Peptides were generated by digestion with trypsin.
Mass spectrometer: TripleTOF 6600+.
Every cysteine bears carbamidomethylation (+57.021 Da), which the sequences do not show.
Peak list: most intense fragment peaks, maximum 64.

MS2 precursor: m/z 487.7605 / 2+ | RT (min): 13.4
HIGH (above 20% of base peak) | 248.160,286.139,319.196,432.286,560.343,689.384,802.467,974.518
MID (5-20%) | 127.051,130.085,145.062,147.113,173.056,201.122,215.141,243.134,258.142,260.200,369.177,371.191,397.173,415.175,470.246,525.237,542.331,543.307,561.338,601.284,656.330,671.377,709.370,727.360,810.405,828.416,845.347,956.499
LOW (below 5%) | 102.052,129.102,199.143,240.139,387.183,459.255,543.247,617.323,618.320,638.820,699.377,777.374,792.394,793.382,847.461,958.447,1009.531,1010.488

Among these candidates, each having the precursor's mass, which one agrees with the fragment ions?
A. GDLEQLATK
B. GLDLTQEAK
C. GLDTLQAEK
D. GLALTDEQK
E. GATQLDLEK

The answer is GDLEQLATK, option A. Matched b and y fragment ions: 15 for A, 5 for B, 7 for C, 3 for D and 4 for E.

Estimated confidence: very strong
Assignments:
* 689.38 = y6
* 560.34 = y5
* 802.47 = y7
* 319.20 = y3
* 974.52 = precursor
* 248.16 = y2
* 286.14 = b3
* 432.29 = y4
* 173.06 = b2
* 671.38 = y6-H2O
* 543.31 = y5-NH3
* 397.17 = b4-H2O
* 147.11 = y1
* 243.13 = int LE
* 145.06 = a2
* 828.42 = b8
* 656.33 = b6
* 415.18 = b4
* 130.09 = y1-NH3
* 258.14 = a3
* 542.33 = y5-H2O
* 810.41 = b8-H2O
* 215.14 = int LE-CO
* 525.24 = b5-H2O
* 371.19 = int LEQ
* 727.36 = b7
* 543.25 = b5
* 129.10 = y1-H2O
* 459.26 = y8++